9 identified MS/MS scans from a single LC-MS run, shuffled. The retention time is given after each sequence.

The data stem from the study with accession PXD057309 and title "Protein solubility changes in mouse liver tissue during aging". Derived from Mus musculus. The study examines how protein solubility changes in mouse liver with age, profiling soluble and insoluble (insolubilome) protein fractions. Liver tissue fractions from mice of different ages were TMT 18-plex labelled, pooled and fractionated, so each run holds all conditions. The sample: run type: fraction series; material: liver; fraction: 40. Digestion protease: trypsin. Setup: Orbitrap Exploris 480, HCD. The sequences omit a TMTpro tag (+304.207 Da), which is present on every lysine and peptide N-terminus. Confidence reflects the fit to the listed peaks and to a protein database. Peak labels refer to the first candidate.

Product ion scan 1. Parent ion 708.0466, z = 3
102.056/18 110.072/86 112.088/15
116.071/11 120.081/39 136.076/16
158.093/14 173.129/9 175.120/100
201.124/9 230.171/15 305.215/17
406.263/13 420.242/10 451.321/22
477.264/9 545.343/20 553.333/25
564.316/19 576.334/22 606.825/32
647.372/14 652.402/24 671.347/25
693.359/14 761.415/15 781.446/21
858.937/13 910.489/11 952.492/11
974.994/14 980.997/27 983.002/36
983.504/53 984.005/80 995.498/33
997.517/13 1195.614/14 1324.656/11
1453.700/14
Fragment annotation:
102.056: imm. E
112.088: imm. R-17
120.081: imm. F
136.076: imm. Y
158.093: y1-17
173.129: internal SI-28
175.120: y1
201.124: internal SI
305.215: intact tag
406.263: b1
553.333: b2
564.316: y4
606.825: y9^2
652.402: b3
671.347: y10^2
693.359: y5
781.446: b4
858.937: y13^2
910.489: b5
995.498: y7-17
997.517: b6
1195.614: y9-17
1324.656: y10-17
1453.700: y11-17
Top hit: TFVEESIYREFLER
Match confidence: almost certain
Elution time: 66.5 minutes

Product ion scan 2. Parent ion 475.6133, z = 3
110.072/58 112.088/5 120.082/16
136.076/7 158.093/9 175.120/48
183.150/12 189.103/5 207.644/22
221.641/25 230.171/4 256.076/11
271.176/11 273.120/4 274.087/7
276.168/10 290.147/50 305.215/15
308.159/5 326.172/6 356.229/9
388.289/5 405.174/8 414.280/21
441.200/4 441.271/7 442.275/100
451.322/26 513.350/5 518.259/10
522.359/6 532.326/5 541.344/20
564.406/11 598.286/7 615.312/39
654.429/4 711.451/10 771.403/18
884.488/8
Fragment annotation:
110.072: imm. H
112.088: imm. R-17
158.093: y1-17
175.120: y1
221.641: b1^2
271.176: b2^2
273.120: y2-17
290.147: y2
305.215: intact tag
308.159: y5^2
326.172: internal PLD
356.229: b4^2
405.174: y3
414.280: a1
441.200: internal PLDD
442.275: b1
513.350: a2
518.259: y4
541.344: b2
598.286: y5-17
615.312: y5
654.429: b3
711.451: b4
771.403: y7
884.488: y8
Top hit: HVLGVPLDDR
Match confidence: almost certain
Elution time: 29.6 minutes

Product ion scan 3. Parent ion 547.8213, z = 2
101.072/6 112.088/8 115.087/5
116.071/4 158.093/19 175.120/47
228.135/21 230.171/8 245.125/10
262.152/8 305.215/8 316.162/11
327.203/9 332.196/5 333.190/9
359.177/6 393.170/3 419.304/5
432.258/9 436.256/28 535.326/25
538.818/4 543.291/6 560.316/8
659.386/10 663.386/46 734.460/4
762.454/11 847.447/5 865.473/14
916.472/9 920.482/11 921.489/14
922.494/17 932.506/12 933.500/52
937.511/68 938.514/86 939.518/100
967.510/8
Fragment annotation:
101.072: imm. Q
112.088: imm. R-17
158.093: y1-17
175.120: y1
245.125: y2-17
262.152: y2
305.215: intact tag
316.162: y3-17
327.203: internal VQV
333.190: y3
432.258: y4
436.256: b1
535.326: b2
538.818: parent-18^2
543.291: y5-17
560.316: y5
659.386: y6
663.386: b3
734.460: a4
762.454: b4
Top hit: MVQVASR
Match confidence: almost certain
Elution time: 15.0 minutes

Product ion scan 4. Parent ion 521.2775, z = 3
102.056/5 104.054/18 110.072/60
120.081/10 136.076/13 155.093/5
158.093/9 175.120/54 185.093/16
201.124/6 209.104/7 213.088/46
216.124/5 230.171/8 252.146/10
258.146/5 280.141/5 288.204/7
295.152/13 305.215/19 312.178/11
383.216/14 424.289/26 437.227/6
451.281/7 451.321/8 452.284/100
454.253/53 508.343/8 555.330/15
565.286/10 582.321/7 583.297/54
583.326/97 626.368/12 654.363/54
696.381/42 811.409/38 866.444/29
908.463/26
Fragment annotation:
102.056: imm. E
104.054: imm. M
110.072: imm. H
120.081: imm. F
158.093: y1-17
175.120: y1
185.093: internal PD-28
209.104: internal AH
213.088: internal PD
280.141: internal AAH
295.152: y2-17
305.215: intact tag
312.178: y2
383.216: y3
424.289: a1
437.227: y4-17
452.284: b1
454.253: y4
555.330: a2
565.286: y5-18
583.297: y5
583.326: b2
626.368: a3
654.363: b3
696.381: y6
811.409: y7
866.444: b5
908.463: y8
Top hit: FMAPDIEAAHR
Match confidence: almost certain
Elution time: 33.5 minutes

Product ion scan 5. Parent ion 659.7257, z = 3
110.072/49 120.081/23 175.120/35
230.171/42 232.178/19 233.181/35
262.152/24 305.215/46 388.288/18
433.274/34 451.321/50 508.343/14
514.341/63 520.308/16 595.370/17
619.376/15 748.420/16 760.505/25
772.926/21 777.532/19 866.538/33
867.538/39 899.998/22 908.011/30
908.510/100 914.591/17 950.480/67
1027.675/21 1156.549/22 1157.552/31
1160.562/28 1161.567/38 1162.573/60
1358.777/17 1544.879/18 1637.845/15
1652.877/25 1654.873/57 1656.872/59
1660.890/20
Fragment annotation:
110.072: imm. H
305.215: intact tag
433.274: b1
451.321: y1
514.341: y6^2
520.308: b2
619.376: b3
748.420: b4
760.505: y4-17
777.532: y4
914.591: y5
950.480: b6
1027.675: y6
1358.777: y9
1544.879: y11
Top hit: QSVESDIHGLRK
Match confidence: highly likely
Elution time: 22.3 minutes

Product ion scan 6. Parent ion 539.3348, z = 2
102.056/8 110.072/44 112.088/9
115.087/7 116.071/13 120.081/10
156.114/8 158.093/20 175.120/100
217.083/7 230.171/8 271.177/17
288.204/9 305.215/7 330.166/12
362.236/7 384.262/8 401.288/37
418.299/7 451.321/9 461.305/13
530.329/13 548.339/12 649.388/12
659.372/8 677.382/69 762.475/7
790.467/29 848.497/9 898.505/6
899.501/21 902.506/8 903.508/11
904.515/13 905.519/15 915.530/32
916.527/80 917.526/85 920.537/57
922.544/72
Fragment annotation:
102.056: imm. E
112.088: imm. R-17
158.093: y1-17
175.120: y1
271.177: y2-17
288.204: y2
305.215: intact tag
330.166: internal SEL
362.236: b1
384.262: y3-17
401.288: y3
461.305: b2
530.329: y4
548.339: b3
649.388: a4
659.372: b4-18
677.382: b4
762.475: a5
790.467: b5
Top hit: GVSELLR
Match confidence: almost certain
Elution time: 32.4 minutes

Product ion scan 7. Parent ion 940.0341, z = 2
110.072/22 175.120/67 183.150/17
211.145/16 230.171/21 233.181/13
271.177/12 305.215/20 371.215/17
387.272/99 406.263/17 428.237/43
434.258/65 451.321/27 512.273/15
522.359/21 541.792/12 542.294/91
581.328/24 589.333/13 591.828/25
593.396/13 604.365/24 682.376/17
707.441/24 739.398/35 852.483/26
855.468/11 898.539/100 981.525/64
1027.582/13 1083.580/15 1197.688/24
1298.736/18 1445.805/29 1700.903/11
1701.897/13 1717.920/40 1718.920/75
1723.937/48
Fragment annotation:
175.120: y1
183.150: internal PI-28
211.145: internal PI
271.177: y2-17
305.215: intact tag
387.272: y3
406.263: a1
434.258: b1
512.273: internal PIVSD
581.328: b2
589.333: y5
682.376: b3
739.398: b4
852.483: b5
898.539: y8
981.525: b6
1027.582: y9
1197.688: y11
1298.736: y12
1445.805: y13
Top hit: EFTGLEPIVSDVIR
Match confidence: almost certain
Looks chimeric with: LGEHNIDVLEGNEQFINAAK/3 at m/z 940.52, with y1 451.321, y2 522.359, y3 593.396, b3 604.365, y4 707.441, b5 855.468, b7 1083.580
Elution time: 85.9 minutes

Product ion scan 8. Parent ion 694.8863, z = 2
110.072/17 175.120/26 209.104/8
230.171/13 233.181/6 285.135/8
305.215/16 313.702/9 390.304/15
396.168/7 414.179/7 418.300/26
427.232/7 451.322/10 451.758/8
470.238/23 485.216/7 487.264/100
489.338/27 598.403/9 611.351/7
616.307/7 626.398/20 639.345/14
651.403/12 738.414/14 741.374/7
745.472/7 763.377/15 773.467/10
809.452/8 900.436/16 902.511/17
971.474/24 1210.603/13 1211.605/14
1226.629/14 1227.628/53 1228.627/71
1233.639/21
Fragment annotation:
110.072: imm. H
175.120: y1
209.104: internal AH
285.135: internal HF
305.215: intact tag
390.304: a1
396.168: internal HFE-18
414.179: internal HFE
418.300: b1
451.758: b5^2
470.238: y4-17
485.216: internal AHFE
487.264: y4
489.338: b2
598.403: a3
616.307: y5
626.398: b3
745.472: a4
763.377: y6
773.467: b4
900.436: y7
902.511: b5
971.474: y8
Top hit: LAHFEPSQR
Match confidence: almost certain
Looks chimeric with: GNYVAEK/2 at m/z 694.91, with y1 451.322, b3 639.345, y3 651.403, b4 738.414, b5 809.452
Elution time: 16.6 minutes

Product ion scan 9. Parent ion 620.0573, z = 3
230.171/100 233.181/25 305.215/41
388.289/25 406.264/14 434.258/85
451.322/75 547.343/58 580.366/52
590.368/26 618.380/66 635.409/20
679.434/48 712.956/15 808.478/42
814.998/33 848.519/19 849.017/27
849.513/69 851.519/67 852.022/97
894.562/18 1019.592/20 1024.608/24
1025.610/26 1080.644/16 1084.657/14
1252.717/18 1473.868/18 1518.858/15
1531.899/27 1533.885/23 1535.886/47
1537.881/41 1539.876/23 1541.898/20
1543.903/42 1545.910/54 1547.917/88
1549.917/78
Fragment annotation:
305.215: intact tag
406.264: a1
434.258: b1
451.322: y1
547.343: b2
580.366: y2
590.368: b5^2
618.380: b3
679.434: y3
712.956: y7^2
808.478: y4
Top hit: ELAKEVEK
Match confidence: almost certain
Elution time: 30.0 minutes